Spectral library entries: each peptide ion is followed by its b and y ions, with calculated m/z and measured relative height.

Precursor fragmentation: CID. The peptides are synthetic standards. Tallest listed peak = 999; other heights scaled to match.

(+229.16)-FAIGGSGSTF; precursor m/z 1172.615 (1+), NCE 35
377.2386	310	b(1)
448.2757	769	b(2)
555.2409	10	y(6)
561.3598	999	b(3)
612.2624	40	y(7)
618.3813	470	b(4)
675.4027	380	b(5)
725.3464	70	y(8)
762.4348	500	b(6)
796.3835	80	y(9)
819.4562	410	b(7)
906.4882	859	b(8)
1007.5359	749	b(9)

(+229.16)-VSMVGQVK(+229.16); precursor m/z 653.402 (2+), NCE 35
329.2386	340	b(1)
330.7157	30	y(4)^2
376.2757	500	y(1)
416.2707	270	b(2)
445.7702	20	y(6)^2
475.3441	280	y(2)
489.2862	10	y(7)^2
547.3112	539	b(3)
603.4027	110	y(3)
646.3796	380	b(4)
660.4242	579	y(4)
703.4010	140	b(5)
759.4926	450	y(5)
831.4596	350	b(6)
890.5331	230	y(6)
930.5280	350	b(7)
977.5651	999	y(7)

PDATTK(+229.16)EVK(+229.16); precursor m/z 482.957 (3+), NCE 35
213.0870	290	b(2)
238.1757	20	y(2)^2
284.1241	240	b(3)
302.6970	20	y(3)^2
376.2757	999	y(1)
385.1718	160	b(4)
422.2423	460	b(6)^2
475.3441	410	y(2)
486.2195	60	b(5)
531.8498	629	y(5)^2
536.2978	420	b(8)^2
582.3737	829	y(6)^2
604.3867	839	y(3)
617.8922	769	y(7)^2
675.4056	699	y(8)^2

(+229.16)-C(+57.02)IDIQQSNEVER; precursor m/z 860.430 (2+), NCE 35
367.1774	10	y(6)^2
390.2009	100	b(1)
403.2299	70	y(3)
431.2067	20	y(7)^2
495.2360	10	y(8)^2
503.2849	50	b(2)
532.2725	10	y(4)
618.3119	839	b(3)
646.3155	80	y(5)
665.8335	10	y(11)^2
731.3959	140	b(4)
733.3475	70	y(6)
987.5131	90	b(6)
989.4647	150	y(8)
1074.5452	40	b(7)
1102.5487	999	y(9)
1188.5880	60	b(8)
1217.5757	160	y(10)
1317.6306	80	b(9)
1330.6598	110	y(11)
1416.6991	60	b(10)
1545.7417	140	b(11)

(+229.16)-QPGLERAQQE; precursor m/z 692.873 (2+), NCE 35
358.2288	470	b(1)
404.1776	20	y(3)
455.2816	70	b(2)
455.7690	20	b(6)^2
465.7356	10	y(8)^2
475.2147	90	y(4)
491.2876	10	b(7)^2
512.3030	30	b(3)
514.2620	20	y(9)^2
555.3169	60	b(8)^2
619.3462	270	b(9)^2
625.3871	40	b(4)
631.3158	120	y(5)
754.4297	90	b(5)
760.3584	20	y(6)
873.4424	10	y(7)
910.5308	20	b(6)
930.4639	40	y(8)
1027.5167	999	y(9)
1109.6265	10	b(8)

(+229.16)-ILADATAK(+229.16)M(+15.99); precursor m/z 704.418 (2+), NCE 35
343.2543	100	b(1)
441.2336	10	y(6)^2
456.3383	60	b(2)
523.3112	30	y(2)
527.3754	70	b(3)
594.3483	30	y(3)
621.8947	999	b(8)^2
642.4024	220	b(4)
695.3959	380	y(4)
713.4395	20	b(5)
766.4330	110	y(5)
814.4872	20	b(6)
881.4600	50	y(6)
885.5243	20	b(7)
952.4971	50	y(7)
1065.5812	70	y(8)
1242.7822	40	b(8)

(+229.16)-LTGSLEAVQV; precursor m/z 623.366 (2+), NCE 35
246.1448	228	y(2)
343.2543	22	b(1)
345.2133	33	y(3)
416.2504	65	y(4)
501.3234	999	b(3)
545.2930	22	y(5)
588.3555	22	b(4)
701.4395	43	b(5)
830.4821	98	b(6)
901.5192	304	b(7)
903.4782	43	y(9)
1000.5876	728	b(8)

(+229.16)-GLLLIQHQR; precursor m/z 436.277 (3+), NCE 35
175.1190	80	y(1)
220.6219	80	y(3)^2
284.6512	50	y(4)^2
303.1775	210	y(2)
341.1932	300	y(5)^2
397.7352	90	y(6)^2
400.2757	60	b(2)
440.2365	40	y(3)
502.8264	130	b(7)^2
513.3598	430	b(3)
566.8557	100	b(8)^2
568.2950	759	y(4)
626.4438	999	b(4)
681.3791	180	y(5)
739.5280	190	b(5)
794.4631	10	y(6)
867.5865	70	b(6)

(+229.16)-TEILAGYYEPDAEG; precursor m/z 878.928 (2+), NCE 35
460.2605	20	b(2)
488.1987	410	y(5)
573.3445	60	b(3)
617.2413	150	y(6)
686.4286	110	b(4)
757.4657	200	b(5)
780.3046	220	y(7)
814.4872	130	b(6)
943.3680	50	y(8)
977.5505	420	b(7)
1000.3894	110	y(9)
1071.4265	60	y(10)
1140.6139	380	b(8)
1184.5106	50	y(11)
1269.6565	999	b(9)
1481.7361	10	b(11)
1552.7733	30	b(12)

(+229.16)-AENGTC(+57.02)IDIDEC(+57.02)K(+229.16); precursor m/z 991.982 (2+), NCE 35
301.2073	50	b(1)
376.2757	160	y(1)
430.2499	160	b(2)
536.3064	210	y(2)
544.2928	140	b(3)
601.3143	50	b(4)
665.3490	819	y(3)
702.3620	110	b(5)
720.3391	10	y(10)^2
777.3605	20	y(11)^2
780.3759	250	y(4)
862.3926	200	b(6)
893.4600	999	y(5)
975.4767	200	b(7)
1008.4869	280	y(6)
1090.5037	819	b(8)
1121.5710	130	y(7)
1203.5876	120	b(9)
1281.6017	120	y(8)
1318.6146	729	b(10)
1382.6493	50	y(9)
1439.6708	110	y(10)
1447.6572	130	b(11)
1553.7137	80	y(11)
1607.6879	40	b(12)
1682.7563	50	y(12)

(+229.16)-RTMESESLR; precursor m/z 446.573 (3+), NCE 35
175.1190	270	y(1)
193.6393	60	b(1)^2
244.1631	50	b(2)^2
288.2030	70	y(2)
296.1585	50	y(5)^2
309.6834	50	b(3)^2
360.6798	220	y(6)^2
374.2047	280	b(4)^2
375.2350	390	y(3)
386.2713	40	b(1)
417.7207	190	b(5)^2
426.2000	230	y(7)^2
476.7238	20	y(8)^2
482.2420	509	b(6)^2
487.3190	30	b(2)
504.2776	200	y(4)
525.7580	789	b(7)^2
582.3000	579	b(8)^2
591.3097	999	y(5)
618.3595	40	b(3)
720.3522	120	y(6)
747.4021	20	b(4)
834.4341	10	b(5)
851.3928	50	y(7)

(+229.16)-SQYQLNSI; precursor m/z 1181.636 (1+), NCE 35
445.2608	160	b(2)
608.3242	330	b(3)
736.3827	959	b(4)
737.3828	50	y(6)
849.4668	859	b(5)
865.4414	20	y(7)
963.5097	999	b(6)
1050.5417	649	b(7)

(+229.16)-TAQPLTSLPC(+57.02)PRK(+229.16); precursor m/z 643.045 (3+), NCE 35
315.2184	40	y(3)^2
331.2179	80	b(1)
376.2757	120	y(1)
395.2338	10	y(4)^2
402.2550	100	b(2)
443.7602	130	y(5)^2
500.3022	50	y(6)^2
530.3136	450	b(3)
532.3768	20	y(2)
543.8182	60	y(7)^2
594.3420	70	y(8)^2
627.3663	90	b(4)
629.4296	170	y(3)
650.8841	30	y(9)^2
699.4105	869	y(10)^2
740.4504	80	b(5)
763.4398	120	y(11)^2
776.4294	210	b(12)^2
789.4603	10	y(4)
798.9583	210	y(12)^2
841.4981	60	b(6)
886.5130	999	y(5)
928.5301	80	b(7)
999.5971	20	y(6)
1041.6141	60	b(8)
1086.6292	40	y(7)
1187.6768	30	y(8)
1397.8136	40	y(10)

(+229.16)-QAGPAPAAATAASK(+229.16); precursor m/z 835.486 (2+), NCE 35
358.2288	460	b(1)
376.2757	150	y(1)
429.2659	400	b(2)
463.3078	250	y(2)
486.2874	380	b(3)
508.8005	30	y(9)^2
534.3448	210	y(3)
583.3401	90	b(4)
592.8455	10	y(11)^2
605.3820	180	y(4)
654.3773	679	b(5)
656.8748	20	y(13)^2
706.4297	250	y(5)
751.4300	20	b(6)
777.4668	240	y(6)
822.4671	120	b(7)
848.5039	200	y(7)
893.5042	160	b(8)
919.5410	50	y(8)
964.5413	140	b(9)
1016.5938	999	y(9)
1065.5890	90	b(10)
1087.6309	60	y(10)
1136.6261	110	b(11)
1184.6836	440	y(11)
1207.6632	150	b(12)
1241.7051	519	y(12)
1294.6953	100	b(13)
1312.7422	460	y(13)